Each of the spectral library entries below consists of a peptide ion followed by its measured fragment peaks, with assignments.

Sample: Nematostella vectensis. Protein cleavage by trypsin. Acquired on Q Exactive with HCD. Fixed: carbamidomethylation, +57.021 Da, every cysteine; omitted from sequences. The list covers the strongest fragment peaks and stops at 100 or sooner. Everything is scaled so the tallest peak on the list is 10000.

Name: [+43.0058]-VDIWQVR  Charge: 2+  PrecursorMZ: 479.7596
1. 86.097	10000 [Imm-L/I]
2. 115.087	6816 [a1]
3. 588.326	4463 [y4]
4. 72.081	4175 [Imm-V]
5. 143.082	3496 [b1]
6. 73.522	3230
7. 402.247	2167 [y3]
8. 175.119	2094 [y1]
9. 258.109	1868 [b2]
10. 70.066	1742
11. 120.081	1403
12. 816.433	1263 [y6]
13. 701.410	1218 [y5]
14. 215.103	1010
15. 136.076	981
16. 89.060	937
17. 159.092	811 [Imm-W]
18. 201.122	469
19. 371.191	408 [b3]
20. 97.933	404
21. 274.188	395 [y2]
22. 129.102	391
23. 530.302	379
24. 133.086	346
25. 167.020	328
26. 92.017	305
27. 585.337	302
28. 315.142	300
29. 69.071	296
30. 186.088	285
31. 351.209	281 [y5++]
32. 84.082	279
33. 84.045	274 [Imm-Q-NH3]
34. 343.197	273 [a3]
35. 580.057	241
36. 606.281	240
37. 158.093	237 [y1-NH3]
38. 110.072	237
39. 348.142	237
40. 143.118	233
41. 254.141	226
42. 373.582	225
43. 129.300	215
44. 207.114	211
45. 713.372	205
46. 110.394	203
47. 187.108	197
48. 228.134	193 [int QV]
49. 210.375	193
50. 131.299	191
51. 73.097	190
52. 87.270	177
53. 103.672	171
54. 69.968	168
P(correct): 0.85

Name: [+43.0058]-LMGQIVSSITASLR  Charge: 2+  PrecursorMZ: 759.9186
1. 933.540	10000 [y9]
2. 317.128	6719 [int MGQ]
3. 834.471	6582 [y8]
4. 1046.617	6016 [y10]
5. 120.081	4624
6. 425.185	3884
7. 157.097	3672 [b1]
8. 129.102	3352 [a1]
9. 288.138	3223 [b2]
10. 375.236	1560 [y3]
11. 253.378	1554
12. 326.153	1538
13. 547.317	1528 [y5]
14. 430.211	1514 [int MGQI]
15. 586.301	1451 [b5]
16. 856.527	1307
17. 159.092	1235
18. 835.462	1202
19. 345.156	1135 [b3]
20. 1127.502	1111
21. 644.367	1107
22. 1476.733	1071
23. 517.339	1027
24. 739.448	1009
25. 747.433	1005 [y7]
26. 473.212	986 [b4]
27. 192.516	977
28. 171.113	975
29. 354.143	900
30. 111.905	891
31. 585.300	858
32. 217.137	850
33. 410.535	842
34. 335.798	786
35. 229.120	781
36. 363.967	778
37. 182.333	729
P(correct): 0.90

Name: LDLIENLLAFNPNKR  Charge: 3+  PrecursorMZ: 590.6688
1. 846.457	10000 [y7]
2. 201.123	8999 [a2]
3. 229.118	7178 [b2]
4. 959.541	6367 [y8]
5. 775.419	5098 [y6]
6. 658.359	4763 [y11++]
7. 514.311	4053 [y4]
8. 357.177	3674 [int IEN]
9. 714.904	3271 [y12++]
10. 628.351	3154 [y5]
11. 199.180	3149 [int LI-CO]
12. 342.202	3030 [b3]
13. 183.113	3025
14. 244.093	2849 [int EN]
15. 829.445	2245
16. 175.119	1989 [y1]
17. 771.442	1863 [y13++]
18. 344.126	1813
19. 227.174	1646 [int LI]
20. 593.836	1617 [y10++]
21. 828.959	1611 [y14++]
22. 470.260	1602 [int LIEN]
23. 649.854	1553 [y11-NH3++]
24. 187.144	1454
25. 339.166	1409 [int IEN-H2O]
26. 649.355	1382 [y11-H2O++]
27. 546.299	1338
28. 409.282	1327
29. 480.275	1257 [y8++]
30. 243.134	1194 [int IE]
31. 228.134	1168 [int NL]
32. 296.196	1124
33. 1315.722	1104 [y11]
34. 1186.676	1090 [y10]
35. 129.102	1071
36. 215.139	1024 [int IE-CO]
37. 423.734	1018 [y7++]
38. 147.113	1014
39. 136.075	968
40. 341.218	956 [int NLL]
41. 157.134	949
42. 316.132	895
43. 200.139	885 [int NL-CO]
44. 234.144	880
45. 452.247	544
46. 583.349	543
47. 771.954	536
48. 171.076	513
49. 453.235	513
50. 1072.636	509 [y9]
51. 817.455	491
52. 698.823	489
53. 758.393	479 [y6-NH3]
54. 442.268	471
55. 311.171	459
56. 226.083	442 [int EN-H2O]
57. 536.813	436 [y9++]
58. 497.279	435 [y4-NH3]
59. 453.305	430
60. 965.532	423
61. 191.117	421
62. 253.118	410
63. 201.105	395
64. 894.407	389
65. 159.091	383
66. 921.423	381
67. 812.436	371
68. 130.086	367
69. 425.238	367
70. 231.097	360
71. 364.100	351
72. 385.172	350
73. 541.295	342
74. 611.332	332 [y5-NH3]
75. 698.362	330 [b6]
76. 324.189	317 [b3-H2O]
77. 314.208	315 [a3]
78. 360.155	302
79. 155.118	302
80. 251.150	302
81. 616.924	301
82. 155.082	296
83. 197.129	295
84. 734.370	277
85. 489.281	274
86. 388.213	273 [y6++]
87. 671.911	266
88. 253.854	266
89. 199.071	251
90. 382.271	247
91. 246.129	241
92. 391.209	238
93. 141.102	234
94. 481.454	225
95. 409.996	212
P(correct): 0.99